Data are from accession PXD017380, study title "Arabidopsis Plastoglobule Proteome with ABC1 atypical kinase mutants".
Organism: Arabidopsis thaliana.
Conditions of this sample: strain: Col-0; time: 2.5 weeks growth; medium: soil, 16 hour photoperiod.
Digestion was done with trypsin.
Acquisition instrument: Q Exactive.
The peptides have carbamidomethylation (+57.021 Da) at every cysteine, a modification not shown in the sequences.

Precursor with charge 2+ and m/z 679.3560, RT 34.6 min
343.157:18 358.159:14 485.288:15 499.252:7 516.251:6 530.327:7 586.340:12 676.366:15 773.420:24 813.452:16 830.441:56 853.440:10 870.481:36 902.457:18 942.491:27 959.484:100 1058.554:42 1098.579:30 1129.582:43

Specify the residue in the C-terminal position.
E, glutamate.

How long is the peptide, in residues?
12 residues.

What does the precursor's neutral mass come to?
First m/z − 1.00728, then × 2: 1356.697 Da.

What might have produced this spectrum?
1) DLAVEGNEIIRE (99%)

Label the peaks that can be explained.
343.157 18 n/a
358.159 14 n/a
485.288 15 n/a
499.252 7 n/a
516.251 6 n/a
530.327 7 y4
586.340 12 n/a
676.366 15 n/a
773.420 24 y6
813.452 16 n/a
830.441 56 y7
853.440 10 n/a
870.481 36 n/a
902.457 18 n/a
942.491 27 n/a
959.484 100 y8
1058.554 42 y9
1098.579 30 n/a
1129.582 43 y10